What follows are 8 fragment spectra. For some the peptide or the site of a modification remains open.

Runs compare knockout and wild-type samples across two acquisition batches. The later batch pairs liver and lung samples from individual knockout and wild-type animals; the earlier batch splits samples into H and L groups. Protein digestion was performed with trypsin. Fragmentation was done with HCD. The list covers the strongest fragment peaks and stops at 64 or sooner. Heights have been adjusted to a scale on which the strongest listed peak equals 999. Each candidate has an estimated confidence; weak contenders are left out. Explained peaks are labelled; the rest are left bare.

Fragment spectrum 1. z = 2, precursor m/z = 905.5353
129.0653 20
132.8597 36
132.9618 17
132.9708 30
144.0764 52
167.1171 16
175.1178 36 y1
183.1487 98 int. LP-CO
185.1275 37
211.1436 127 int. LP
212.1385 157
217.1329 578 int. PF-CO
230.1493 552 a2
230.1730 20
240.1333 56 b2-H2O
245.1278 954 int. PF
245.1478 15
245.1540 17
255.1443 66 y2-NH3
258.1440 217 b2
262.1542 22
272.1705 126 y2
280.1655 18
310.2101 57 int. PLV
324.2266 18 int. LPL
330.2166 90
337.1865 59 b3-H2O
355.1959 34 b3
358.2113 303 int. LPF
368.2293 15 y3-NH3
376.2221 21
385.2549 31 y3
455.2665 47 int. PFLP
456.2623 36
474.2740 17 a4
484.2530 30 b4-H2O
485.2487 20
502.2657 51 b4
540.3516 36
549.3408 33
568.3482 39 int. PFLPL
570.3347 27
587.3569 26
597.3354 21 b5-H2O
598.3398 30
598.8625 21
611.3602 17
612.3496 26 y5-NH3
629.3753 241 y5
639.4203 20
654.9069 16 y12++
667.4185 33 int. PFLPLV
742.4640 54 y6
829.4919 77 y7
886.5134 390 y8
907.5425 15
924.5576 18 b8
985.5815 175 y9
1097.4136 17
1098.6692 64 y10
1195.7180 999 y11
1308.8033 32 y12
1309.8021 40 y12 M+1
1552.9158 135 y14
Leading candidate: [+57.0215]-SLPFLPLVGSLPFLPR - 55%

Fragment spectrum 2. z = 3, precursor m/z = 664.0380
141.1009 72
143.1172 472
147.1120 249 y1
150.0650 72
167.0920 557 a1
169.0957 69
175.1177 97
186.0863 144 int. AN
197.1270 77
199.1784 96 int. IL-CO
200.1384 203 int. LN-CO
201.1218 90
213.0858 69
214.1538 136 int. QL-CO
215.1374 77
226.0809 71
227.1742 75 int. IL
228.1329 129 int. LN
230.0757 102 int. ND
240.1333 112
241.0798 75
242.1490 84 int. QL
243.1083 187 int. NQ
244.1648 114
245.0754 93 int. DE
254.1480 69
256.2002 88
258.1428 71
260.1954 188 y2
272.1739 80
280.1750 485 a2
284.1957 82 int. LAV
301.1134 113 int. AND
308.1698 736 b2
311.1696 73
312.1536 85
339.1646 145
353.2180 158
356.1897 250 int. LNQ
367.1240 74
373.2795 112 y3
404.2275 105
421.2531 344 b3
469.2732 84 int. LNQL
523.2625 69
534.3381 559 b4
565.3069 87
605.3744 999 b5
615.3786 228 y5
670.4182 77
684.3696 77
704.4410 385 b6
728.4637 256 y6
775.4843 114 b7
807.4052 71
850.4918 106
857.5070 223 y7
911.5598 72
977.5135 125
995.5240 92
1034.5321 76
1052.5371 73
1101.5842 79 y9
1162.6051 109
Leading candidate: [+57.0215]-HILLAVANDEELNQLLK - 65%; alternatively H[+57.0215]ILLAVANDEELNQLLK - 5%

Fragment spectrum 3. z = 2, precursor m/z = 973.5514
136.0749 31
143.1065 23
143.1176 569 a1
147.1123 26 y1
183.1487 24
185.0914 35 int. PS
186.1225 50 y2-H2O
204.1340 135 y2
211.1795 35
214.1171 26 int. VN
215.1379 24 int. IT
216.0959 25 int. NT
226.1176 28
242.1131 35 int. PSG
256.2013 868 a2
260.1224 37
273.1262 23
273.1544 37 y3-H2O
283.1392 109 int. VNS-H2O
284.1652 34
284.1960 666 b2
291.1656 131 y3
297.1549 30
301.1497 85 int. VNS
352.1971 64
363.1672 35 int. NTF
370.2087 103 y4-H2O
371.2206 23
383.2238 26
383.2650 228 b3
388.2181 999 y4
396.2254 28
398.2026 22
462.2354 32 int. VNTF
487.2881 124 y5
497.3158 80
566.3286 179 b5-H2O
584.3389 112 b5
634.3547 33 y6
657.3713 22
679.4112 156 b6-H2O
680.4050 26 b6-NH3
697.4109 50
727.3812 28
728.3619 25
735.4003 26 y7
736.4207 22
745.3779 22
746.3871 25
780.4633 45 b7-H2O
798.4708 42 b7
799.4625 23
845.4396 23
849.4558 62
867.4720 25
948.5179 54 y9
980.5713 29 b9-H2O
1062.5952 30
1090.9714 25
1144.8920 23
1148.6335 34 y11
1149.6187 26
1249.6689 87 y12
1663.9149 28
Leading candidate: [+57.0215]-ILVNSITSLVNTFVPSGK - 75%

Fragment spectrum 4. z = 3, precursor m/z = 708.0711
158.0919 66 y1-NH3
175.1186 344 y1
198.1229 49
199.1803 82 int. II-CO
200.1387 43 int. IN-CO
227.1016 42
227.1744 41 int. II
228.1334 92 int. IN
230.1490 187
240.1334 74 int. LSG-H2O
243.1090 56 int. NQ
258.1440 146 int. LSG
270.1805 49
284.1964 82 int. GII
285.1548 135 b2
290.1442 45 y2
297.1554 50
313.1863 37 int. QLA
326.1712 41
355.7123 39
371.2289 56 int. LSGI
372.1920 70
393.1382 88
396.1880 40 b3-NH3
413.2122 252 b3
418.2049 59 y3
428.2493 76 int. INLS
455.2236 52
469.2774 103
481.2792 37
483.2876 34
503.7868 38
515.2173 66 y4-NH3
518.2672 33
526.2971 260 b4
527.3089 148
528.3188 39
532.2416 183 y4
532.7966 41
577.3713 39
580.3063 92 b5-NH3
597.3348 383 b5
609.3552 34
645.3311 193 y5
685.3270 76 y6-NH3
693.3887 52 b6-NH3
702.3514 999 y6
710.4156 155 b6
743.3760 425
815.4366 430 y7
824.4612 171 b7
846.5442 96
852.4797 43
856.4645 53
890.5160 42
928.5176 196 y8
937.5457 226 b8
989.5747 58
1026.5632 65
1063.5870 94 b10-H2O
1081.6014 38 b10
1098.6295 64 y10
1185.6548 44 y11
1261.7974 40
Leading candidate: [+57.0215]-LNQLAINLSGIILGINQDR - 70%

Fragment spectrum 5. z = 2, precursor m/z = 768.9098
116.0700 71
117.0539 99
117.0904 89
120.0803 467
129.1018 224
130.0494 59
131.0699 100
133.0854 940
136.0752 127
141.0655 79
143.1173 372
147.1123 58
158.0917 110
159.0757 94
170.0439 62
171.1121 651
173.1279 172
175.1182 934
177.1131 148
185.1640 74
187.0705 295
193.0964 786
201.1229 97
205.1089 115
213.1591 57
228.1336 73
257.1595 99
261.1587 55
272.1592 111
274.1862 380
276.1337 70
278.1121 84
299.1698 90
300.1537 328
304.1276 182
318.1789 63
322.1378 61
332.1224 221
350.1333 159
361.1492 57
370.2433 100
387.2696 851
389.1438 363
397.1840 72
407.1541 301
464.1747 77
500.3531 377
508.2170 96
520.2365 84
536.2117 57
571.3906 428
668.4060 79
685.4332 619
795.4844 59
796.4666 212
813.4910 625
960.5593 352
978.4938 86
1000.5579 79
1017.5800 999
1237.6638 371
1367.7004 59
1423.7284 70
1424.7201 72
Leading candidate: no confident match

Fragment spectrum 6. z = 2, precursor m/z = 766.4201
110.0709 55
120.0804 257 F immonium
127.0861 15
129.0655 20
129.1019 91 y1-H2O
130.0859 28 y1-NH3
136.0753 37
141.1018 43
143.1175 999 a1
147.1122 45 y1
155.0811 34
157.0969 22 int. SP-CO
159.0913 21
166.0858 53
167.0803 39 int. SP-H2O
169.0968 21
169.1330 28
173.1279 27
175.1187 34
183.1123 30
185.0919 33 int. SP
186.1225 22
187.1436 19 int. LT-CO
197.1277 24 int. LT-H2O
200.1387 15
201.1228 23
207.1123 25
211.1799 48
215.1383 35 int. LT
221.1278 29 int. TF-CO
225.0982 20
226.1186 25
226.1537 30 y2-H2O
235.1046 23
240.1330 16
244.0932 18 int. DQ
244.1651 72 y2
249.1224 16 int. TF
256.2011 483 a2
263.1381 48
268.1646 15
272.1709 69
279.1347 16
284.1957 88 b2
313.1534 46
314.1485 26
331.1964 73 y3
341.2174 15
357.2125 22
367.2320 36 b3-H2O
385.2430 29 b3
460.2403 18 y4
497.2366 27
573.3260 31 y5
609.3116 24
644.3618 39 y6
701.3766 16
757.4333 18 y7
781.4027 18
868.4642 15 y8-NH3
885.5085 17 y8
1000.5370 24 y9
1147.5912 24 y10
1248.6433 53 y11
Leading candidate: [+57.0215]-ILTFDQLALESPK - 75%

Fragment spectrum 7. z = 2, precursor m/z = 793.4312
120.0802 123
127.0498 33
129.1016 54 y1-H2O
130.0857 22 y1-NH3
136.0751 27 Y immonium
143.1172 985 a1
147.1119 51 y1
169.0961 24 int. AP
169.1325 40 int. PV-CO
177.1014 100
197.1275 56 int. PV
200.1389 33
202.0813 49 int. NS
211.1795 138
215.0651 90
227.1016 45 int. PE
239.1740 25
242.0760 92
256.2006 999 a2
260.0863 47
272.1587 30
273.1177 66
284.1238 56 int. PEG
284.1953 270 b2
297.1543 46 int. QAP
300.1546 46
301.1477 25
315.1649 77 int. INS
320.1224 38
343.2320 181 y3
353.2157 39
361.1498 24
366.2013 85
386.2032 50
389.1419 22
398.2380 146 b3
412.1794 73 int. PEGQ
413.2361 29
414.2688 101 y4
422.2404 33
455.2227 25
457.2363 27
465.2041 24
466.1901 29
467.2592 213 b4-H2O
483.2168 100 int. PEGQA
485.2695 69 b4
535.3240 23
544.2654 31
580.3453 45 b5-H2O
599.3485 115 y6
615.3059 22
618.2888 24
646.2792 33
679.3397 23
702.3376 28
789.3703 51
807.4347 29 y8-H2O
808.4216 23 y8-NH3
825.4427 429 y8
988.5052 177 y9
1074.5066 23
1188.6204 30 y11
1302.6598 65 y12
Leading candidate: [+57.0215]-LINSLYPEGQAPVK - 75%

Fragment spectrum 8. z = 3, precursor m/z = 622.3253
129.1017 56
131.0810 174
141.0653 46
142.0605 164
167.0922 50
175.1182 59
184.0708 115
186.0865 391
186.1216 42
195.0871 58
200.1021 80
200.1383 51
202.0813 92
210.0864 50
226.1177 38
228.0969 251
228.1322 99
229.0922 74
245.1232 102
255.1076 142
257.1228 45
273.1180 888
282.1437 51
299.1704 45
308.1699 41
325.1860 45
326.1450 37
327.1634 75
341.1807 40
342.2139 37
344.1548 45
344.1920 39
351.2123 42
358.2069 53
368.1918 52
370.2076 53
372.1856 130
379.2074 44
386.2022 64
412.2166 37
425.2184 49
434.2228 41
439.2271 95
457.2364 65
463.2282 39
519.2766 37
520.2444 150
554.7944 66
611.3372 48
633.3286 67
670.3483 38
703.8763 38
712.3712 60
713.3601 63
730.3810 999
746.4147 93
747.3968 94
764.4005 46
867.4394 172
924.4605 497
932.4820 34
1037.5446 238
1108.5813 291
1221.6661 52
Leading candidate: unidentified